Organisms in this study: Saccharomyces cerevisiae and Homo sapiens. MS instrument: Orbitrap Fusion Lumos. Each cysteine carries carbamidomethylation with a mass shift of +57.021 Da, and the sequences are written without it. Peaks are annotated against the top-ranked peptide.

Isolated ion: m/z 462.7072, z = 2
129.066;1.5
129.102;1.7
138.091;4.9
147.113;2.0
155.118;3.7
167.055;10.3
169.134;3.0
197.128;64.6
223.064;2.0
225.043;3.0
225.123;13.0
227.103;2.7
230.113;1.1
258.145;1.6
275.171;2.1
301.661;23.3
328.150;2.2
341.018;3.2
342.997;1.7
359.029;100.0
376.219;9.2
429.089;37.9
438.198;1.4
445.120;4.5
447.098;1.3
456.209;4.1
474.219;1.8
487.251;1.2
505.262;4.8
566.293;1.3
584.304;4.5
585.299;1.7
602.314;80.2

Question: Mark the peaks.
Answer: y5 (602.314) | y5++ (301.661) | b2-H3PO4 (225.123) | y3 (376.219) | y4 (505.262) | y5-H2O (584.304) | int. PETQ (456.209) | int. PET (328.150) | y2 (275.171) | y1 (147.113) | y5-H2O iso1 (585.299) | y1-H2O (129.102) | y2-NH3 (258.145) | y4-H2O (487.251)

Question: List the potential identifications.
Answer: [Acetyl]-S[Phospho]IPETQK
Posterior probability: 99%
Could also be: none found

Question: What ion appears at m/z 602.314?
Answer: The peak at m/z 602.314 is assigned to y5, which represents the last 5 residues (PETQK), charge 1+.